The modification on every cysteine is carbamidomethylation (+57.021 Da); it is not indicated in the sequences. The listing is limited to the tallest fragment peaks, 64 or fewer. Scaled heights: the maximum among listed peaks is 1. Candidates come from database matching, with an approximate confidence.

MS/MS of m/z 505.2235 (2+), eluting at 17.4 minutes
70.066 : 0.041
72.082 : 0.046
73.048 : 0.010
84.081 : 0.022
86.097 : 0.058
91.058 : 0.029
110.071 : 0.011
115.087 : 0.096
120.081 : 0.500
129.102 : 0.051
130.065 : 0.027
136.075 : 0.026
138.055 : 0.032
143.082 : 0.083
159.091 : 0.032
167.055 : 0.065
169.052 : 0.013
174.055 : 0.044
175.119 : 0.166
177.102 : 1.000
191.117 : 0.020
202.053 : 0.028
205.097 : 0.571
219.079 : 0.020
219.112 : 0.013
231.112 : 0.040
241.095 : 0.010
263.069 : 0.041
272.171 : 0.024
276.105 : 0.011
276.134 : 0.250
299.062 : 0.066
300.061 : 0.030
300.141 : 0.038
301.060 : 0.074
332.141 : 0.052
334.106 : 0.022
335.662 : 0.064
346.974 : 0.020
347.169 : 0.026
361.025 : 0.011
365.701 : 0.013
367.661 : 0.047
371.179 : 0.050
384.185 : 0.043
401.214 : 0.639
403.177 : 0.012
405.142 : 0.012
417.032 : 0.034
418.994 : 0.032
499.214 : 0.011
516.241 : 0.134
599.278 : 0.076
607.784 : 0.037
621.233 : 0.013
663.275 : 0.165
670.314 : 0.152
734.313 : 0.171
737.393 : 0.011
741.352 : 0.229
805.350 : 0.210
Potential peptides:
1. GFAAM(ox)DPER: 99%
Mods: oxidation on M5; Chemical formula: C42H64N12O15S; Theoretical neutral mass: 1008.4335 Da; Error: -1.0 ppm; Share of listed intensity explained: 84%; Backbone bonds with an ion: 6 of 8; Protein match: General stress protein GsiB (CCNA_01236, A0A0H3C7G4); Protein's organism: Caulobacter vibrioides
Fragment ions:
70.07	imm. P
115.09	internal AA-28
120.08	imm. F
143.08	internal AA
175.12	y1
177.10	a2
191.12	internal FA-28
205.10	b2
219.08	internal AM(ox)
219.11	internal FA
263.07	internal M(ox)D
276.13	b3
300.14	y5-64(2+)
332.14	y5(2+)
334.11	internal AM(ox)D
335.66	y6-64(2+)
347.17	b4
367.66	y6(2+)
371.18	y7-64(2+)
384.19	y3-17
401.21	y3
403.18	y7(2+)
405.14	internal AAM(ox)D
499.21	y4-17
516.24	y4
599.28	y5-64
663.28	y5
670.31	y6-64
734.31	y6
741.35	y7-64
805.35	y7

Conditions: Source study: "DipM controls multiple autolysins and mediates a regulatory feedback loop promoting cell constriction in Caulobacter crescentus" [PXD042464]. This one is from Caulobacter vibrioides. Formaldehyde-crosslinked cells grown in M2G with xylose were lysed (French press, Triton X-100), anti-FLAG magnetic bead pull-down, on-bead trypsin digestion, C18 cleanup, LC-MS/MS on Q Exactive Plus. Experimental condition: strain: NA1000 derivative; material: cells; extract: anti-FLAG co-immunoprecipitation after formaldehyde crosslinking. The protein sample was treated with trypsin for digestion. Precursors were fragmented using HCD; instrument: Q Exactive Plus.